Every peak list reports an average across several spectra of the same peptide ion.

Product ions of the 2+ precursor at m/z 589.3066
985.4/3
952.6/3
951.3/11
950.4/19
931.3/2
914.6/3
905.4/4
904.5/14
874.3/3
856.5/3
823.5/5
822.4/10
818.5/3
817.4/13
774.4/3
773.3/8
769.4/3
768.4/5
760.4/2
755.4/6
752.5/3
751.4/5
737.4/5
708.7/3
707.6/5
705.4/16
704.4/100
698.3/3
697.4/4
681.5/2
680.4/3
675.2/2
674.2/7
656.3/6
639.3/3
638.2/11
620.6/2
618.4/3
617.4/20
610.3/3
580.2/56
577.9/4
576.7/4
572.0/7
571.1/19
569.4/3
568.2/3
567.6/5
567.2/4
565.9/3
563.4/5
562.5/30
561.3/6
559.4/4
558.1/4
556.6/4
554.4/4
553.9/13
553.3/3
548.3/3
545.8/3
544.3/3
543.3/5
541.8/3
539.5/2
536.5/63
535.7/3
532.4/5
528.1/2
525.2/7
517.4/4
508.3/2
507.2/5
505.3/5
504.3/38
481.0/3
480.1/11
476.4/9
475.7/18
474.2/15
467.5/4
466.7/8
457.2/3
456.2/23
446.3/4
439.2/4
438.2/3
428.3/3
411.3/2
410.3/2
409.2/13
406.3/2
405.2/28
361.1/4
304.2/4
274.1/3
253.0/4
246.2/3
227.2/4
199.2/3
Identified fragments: 274.1 (b3); 304.2 (y2); 361.1 (b4); 405.2 (y3); 406.3 (y3 isotope); 409.2 (y7^2); 456.2 (b5-H2O); 457.2 (b5-H2O isotope); 474.2 (b5); 504.3 (y4); 505.3 (y4 isotope); 543.3 (b6-H2O); 561.3 (b6); 580.2 (precursor-H2O^2); 617.4 (y5); 618.4 (y5 isotope); 656.3 (b7-H2O); 704.4 (y6); 705.4 (y6 isotope); 755.4 (b8-H2O); 773.3 (b8); 774.4 (b8 isotope); 817.4 (y7); 818.5 (y7 isotope); 856.5 (b9-H2O); 904.5 (y8); 905.4 (y8 isotope)
Match: SGESISIVTER 99%
PTMs: none | Formula: C48H84N14O20 | Calculated mass: 1176.5986 Da | Matched intensity: 48% | Source protein: ATP-dependent RNA helicase dbp8 (dbp8, Q9HGM5) | Protein positions: 355-365

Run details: The sample material stems from Schizosaccharomyces pombe. Fragmentation | CID. Fragment masses are of low resolution, good to about 0.5 m/z.